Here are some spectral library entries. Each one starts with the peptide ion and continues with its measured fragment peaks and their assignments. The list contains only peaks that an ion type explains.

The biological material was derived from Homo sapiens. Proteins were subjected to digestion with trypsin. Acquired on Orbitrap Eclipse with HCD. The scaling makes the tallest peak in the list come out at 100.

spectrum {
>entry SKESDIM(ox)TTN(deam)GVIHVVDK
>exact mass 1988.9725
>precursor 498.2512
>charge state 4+
mass|relative abundance|annotation
157.097|18.6|internal-GV
175.108|18.5|internal-TT-CO
185.092|17.5|internal-TT-H2O
198.124|8.0|b2-H2O
203.103|15.5|internal-TT
209.140|20.5|internal-HV-CO
216.135|39.7|b2
221.096|8.7|internal-M(ox)T-CO
231.080|7.9|internal-M(ox)T-H2O
237.134|18.1|internal-HV
244.129|26.0|y2-H2O
249.090|13.5|internal-M(ox)T
251.150|18.7|internal-IH
262.140|53.3|y2
272.124|13.2|internal-N(deam)GV
299.172|13.9|y5 2+
314.098|16.5|internal-ESD-H2O
327.167|26.3|b3-H2O
332.109|21.0|internal-ESD
336.204|13.7|internal-HVV
345.177|28.6|b3
350.219|24.3|internal-VIH
355.714|8.9|y6 2+
361.208|56.4|y3
373.172|8.5|internal-TN(deam)GV
407.241|8.7|internal-GVIH
433.759|23.1|y8 2+
449.287|14.8|internal-VIHV
451.230|15.7|internal-HVVD
460.203|8.0|internal-KESD
460.277|50.6|y4
491.272|59.1|y9 2+
529.226|18.2|b5-H2O
541.796|30.4|y10 2+
547.237|100.0|b5
592.319|8.0|y11 2+
592.823|10.6|y11 2+ iso1
597.336|75.4|y5
632.324|11.1|a6
642.309|9.6|b6-H2O
660.321|73.8|b6
710.420|46.5|y6
722.382|7.6|y13 2+
809.493|8.9|y7
866.510|32.4|y8
964.519|8.8|y9-NH3
981.537|58.0|y9
1082.581|14.8|y10
}
Match confidence: high, 99%